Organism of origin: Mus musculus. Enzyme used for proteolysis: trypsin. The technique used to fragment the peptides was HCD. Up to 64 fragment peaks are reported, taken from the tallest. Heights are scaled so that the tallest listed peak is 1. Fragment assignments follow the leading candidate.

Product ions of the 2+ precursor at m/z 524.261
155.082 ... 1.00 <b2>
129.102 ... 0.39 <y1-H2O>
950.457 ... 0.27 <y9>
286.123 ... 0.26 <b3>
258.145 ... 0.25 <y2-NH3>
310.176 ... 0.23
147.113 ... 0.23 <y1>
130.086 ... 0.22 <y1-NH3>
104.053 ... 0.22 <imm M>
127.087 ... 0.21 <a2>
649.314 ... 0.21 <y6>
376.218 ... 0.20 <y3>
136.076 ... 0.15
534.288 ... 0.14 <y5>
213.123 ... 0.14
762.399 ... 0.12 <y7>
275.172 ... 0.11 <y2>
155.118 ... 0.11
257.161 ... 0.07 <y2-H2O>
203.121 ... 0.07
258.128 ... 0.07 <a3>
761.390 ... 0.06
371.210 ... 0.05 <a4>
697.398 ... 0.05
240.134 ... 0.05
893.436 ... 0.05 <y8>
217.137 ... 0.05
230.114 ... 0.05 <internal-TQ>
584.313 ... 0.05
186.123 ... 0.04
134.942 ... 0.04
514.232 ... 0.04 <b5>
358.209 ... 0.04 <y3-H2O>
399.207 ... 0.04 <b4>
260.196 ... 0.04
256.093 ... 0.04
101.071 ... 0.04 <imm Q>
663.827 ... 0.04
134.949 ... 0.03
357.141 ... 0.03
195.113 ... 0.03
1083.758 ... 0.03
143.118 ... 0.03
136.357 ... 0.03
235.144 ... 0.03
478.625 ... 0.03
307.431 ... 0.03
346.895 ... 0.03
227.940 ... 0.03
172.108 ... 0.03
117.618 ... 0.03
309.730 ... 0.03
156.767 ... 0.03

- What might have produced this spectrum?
  PGMIDSATQK [99%]

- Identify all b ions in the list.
  b2, b3, b4 and b5.

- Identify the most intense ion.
  The ion at m/z 155.082 is b2, corresponding to the first 2 residues (PG), charge 1+.

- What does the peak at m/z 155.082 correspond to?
  The signal at m/z 155.082 corresponds to b2, namely the first 2 residues (PG), charge 1+.